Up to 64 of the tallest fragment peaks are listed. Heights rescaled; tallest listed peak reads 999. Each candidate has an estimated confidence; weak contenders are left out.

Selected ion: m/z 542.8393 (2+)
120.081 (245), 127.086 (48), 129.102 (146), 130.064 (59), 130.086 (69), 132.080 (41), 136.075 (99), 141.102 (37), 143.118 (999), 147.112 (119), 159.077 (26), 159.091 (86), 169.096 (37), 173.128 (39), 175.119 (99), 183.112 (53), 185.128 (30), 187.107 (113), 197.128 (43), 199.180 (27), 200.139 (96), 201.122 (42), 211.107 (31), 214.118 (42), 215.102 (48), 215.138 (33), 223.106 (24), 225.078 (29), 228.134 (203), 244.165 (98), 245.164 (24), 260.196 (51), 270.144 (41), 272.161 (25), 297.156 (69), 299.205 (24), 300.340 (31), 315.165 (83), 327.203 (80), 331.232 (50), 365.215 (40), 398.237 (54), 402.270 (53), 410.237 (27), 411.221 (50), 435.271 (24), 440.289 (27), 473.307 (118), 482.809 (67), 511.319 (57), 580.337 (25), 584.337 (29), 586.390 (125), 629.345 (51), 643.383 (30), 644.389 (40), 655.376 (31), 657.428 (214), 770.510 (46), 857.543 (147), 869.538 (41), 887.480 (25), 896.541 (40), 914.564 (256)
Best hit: (+57.02)-LGSLAIAAALK
Certainty: fair, 80%
Lower-ranked matches: something unlisted (speculative, 20%)
Observed mass: 1083.664 Da
Ion assignments:
| m/z | ion |
|---|---|
| 143.118 | a1 |
| 914.564 | y10 |
| 657.428 | y7 |
| 228.134 | b2 |
| 857.543 | y9 |
| 129.102 | y1-H2O |
| 586.390 | y6 |
| 147.112 | y1 |
| 473.307 | y5 |
| 200.139 | a2 |
| 315.165 | b3 |
| 327.203 | internal AIAA |
| 130.086 | y1-NH3 |
| 297.156 | b3-H2O |
| 402.270 | y4 |
| 183.112 | internal SL-H2O |
| 260.196 | y2 |
| 331.232 | y3 |
| 770.510 | y8 |
| 214.118 | internal AAA |
| 201.122 | internal SL |
| 173.128 | internal SL-CO |
| 185.128 | internal LA |
| 410.237 | b4-H2O |
| 272.161 | internal SLA |

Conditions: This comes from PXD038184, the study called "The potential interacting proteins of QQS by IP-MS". Source species: Arabidopsis thaliana. Sample conditions: material: anthers; time: flower stage 12-15; extract: immunoprecipitate. Protein cleavage by trypsin. The fragmentation method was HCD, and the measurements were made on LTQ.